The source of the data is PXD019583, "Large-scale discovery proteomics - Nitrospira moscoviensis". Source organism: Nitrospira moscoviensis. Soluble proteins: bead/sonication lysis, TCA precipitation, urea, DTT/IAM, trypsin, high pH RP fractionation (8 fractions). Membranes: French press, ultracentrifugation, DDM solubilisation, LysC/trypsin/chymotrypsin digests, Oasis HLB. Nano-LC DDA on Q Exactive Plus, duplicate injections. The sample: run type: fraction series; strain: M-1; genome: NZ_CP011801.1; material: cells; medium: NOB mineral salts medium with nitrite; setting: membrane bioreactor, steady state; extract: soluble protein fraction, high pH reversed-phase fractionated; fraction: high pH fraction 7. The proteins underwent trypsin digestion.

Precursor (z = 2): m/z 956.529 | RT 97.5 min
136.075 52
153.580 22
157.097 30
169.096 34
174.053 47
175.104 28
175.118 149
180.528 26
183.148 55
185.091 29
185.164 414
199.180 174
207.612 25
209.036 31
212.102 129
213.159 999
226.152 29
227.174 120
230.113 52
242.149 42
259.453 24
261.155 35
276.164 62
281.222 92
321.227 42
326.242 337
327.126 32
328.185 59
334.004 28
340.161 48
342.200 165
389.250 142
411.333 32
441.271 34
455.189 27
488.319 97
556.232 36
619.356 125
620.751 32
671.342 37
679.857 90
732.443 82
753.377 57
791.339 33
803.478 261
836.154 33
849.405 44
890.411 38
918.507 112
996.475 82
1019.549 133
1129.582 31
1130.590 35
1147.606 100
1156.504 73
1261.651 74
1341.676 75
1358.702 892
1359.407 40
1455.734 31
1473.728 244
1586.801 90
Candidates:
- VLIIDPNQTDALMVLTR | 99%
Mods: none; Molecular formula: C84H146N22O26S; Monoisotopic mass: 1911.0499 Da; Share of listed intensity explained: 81%; From protein: Uncharacterized protein (NITMOv2_4591, A0A0K2GJ39); Measured neutral mass: 1911.043 Da; Order not fixed by the main ion series: V1-L2
Peak annotations:
136.075 52 none
153.580 22 none
157.097 30 none
169.096 34 none
174.053 47 none
175.104 28 none
175.118 149 y1
180.528 26 none
183.148 55 none
185.091 29 none
185.164 414 a2
199.180 174 LI-CO internal
207.612 25 none
209.036 31 none
212.102 129 PN internal
213.159 999 b2
226.152 29 none
227.174 120 LI internal
230.113 52 QT internal
242.149 42 none
259.453 24 none
261.155 35 none
276.164 62 y2
281.222 92 none
321.227 42 none
326.242 337 b3
327.126 32 DPN internal
328.185 59 none
334.004 28 none
340.161 48 PNQ internal
342.200 165 IID internal
389.250 142 y3
411.333 32 none
441.271 34 none
455.189 27 DPNQ internal
488.319 97 y4
556.232 36 PNQTD internal
619.356 125 y5
620.751 32 none
671.342 37 y12-NH3++
679.857 90 y12++
732.443 82 y6
753.377 57 none
791.339 33 none
803.478 261 y7
836.154 33 none
849.405 44 none
890.411 38 none
918.507 112 y8
996.475 82 none
1019.549 133 y9
1129.582 31 none
1130.590 35 y10-NH3
1147.606 100 y10
1156.504 73 none
1261.651 74 y11
1341.676 75 y12-NH3
1358.702 892 y12
1359.407 40 none
1455.734 31 y13-H2O
1473.728 244 y13
1586.801 90 y14